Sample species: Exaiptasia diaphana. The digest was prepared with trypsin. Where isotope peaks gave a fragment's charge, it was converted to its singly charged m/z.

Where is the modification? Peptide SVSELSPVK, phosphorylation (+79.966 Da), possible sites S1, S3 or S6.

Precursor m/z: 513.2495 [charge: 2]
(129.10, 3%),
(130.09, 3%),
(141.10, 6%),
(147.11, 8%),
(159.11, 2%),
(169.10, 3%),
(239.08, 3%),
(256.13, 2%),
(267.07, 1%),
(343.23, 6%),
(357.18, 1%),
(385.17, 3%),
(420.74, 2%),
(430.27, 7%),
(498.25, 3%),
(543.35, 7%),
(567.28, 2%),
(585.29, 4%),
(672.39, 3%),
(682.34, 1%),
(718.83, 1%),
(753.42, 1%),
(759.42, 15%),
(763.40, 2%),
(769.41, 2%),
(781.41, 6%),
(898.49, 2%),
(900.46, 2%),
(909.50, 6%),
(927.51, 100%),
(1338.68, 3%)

The residue carrying it is S1: S(+79.97)VSELSPVK. Placement on S1 fits b2 at 267.07 and y7 at 759.42; placement on S3 does not. Fits S1, not S6: y4 at 430.27, y5 at 543.35 and y7 at 759.42.

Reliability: 0.99
Peak identities:
| m/z | ion |
|---|---|
| 759.42 | y7 |
| 147.11 | y1 |
| 430.27 | y4 |
| 543.35 | y5 |
| 781.41 | b8-H3PO4 |
| 343.23 | y3 |
| 585.29 | b6-H3PO4 |
| 129.10 | y1-H2O |
| 385.17 | b4-H3PO4 |
| 169.10 | b2-H3PO4 |
| 239.08 | a2 |
| 672.39 | y6 |
| 130.09 | y1-NH3 |
| 498.25 | b5-H3PO4 |
| 420.74 | y8-H2O 2+ |
| 256.13 | b3-H3PO4 |
| 267.07 | b2 |
| 682.34 | b7-H3PO4 |